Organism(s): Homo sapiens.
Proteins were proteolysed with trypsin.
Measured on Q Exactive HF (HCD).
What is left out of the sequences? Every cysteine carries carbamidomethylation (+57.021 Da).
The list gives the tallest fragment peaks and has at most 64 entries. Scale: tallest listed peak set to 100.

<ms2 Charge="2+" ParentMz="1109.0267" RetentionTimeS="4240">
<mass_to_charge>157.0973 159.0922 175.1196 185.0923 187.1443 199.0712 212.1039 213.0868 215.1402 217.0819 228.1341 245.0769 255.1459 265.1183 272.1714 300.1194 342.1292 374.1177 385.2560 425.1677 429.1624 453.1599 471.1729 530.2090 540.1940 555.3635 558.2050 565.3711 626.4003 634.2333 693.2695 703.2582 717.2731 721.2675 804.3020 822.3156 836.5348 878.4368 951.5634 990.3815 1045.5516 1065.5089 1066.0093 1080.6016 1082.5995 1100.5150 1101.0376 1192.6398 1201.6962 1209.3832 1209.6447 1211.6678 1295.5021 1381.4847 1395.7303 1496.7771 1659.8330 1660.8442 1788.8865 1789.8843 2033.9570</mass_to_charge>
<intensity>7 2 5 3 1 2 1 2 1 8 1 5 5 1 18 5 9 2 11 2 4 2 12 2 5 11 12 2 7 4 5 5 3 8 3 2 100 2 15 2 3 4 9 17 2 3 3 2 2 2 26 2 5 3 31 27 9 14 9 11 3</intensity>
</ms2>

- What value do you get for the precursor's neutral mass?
  2216.039 Da, i.e. (m/z − 1.00728) × 2.

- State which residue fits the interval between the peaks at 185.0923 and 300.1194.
  The gap equals 115.0271 and corresponds to asparagine (N) with deamidation, which has a residue mass of 115.0269.

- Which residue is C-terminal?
  It is arginine (R).

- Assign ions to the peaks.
  175.12: y1, 272.17: y2, 385.26: y3, 555.36: y5, 626.40: y6, 836.53: y8, 951.56: y9, 1080.60: y10, 1209.64: y11, 1395.73: y12, 1496.78: y13, 1659.83: y14, 1788.89: y15, 1065.51: y18++, 185.09: b2, 300.12: b3, 429.16: b4, 558.21: b5, 721.27: b6, 822.32: b7, 255.15: y2-NH3, 540.19: b5-H2O, 703.26: b6-H2O, 804.30: b7-H2O, 990.38: b8-H2O, 157.10: a2, 530.21: a5, 693.27: a6, 1100.52: prec-NH3++, 213.09: int PN[Deamidated], 217.08: int N[Deamidated]E-CO, 245.08: int N[Deamidated]E, 265.12: int YT, 342.13: int PN[Deamidated]E, 374.12: int N[Deamidated]EE, 471.17: int PN[Deamidated]EE, 565.37: int PLAGII, 634.23: int PN[Deamidated]EEY, 159.09: W immonium, 1066.01: y18++ isotope, 1660.84: y14 isotope, 1789.88: y15 isotope

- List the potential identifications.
  SPN[Deamidated]EEYTWEEDPLAGIIPR, 99%

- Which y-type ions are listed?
  y1, y2, y3, y5, y6, y8, y9, y10, y11, y12, y13, y14, y15 and y18.

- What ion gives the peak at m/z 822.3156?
  m/z 822.3156 is assigned as b7, that is, the first 7 residues (SPNEEYT), charge 1+.

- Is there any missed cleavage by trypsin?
  It has none.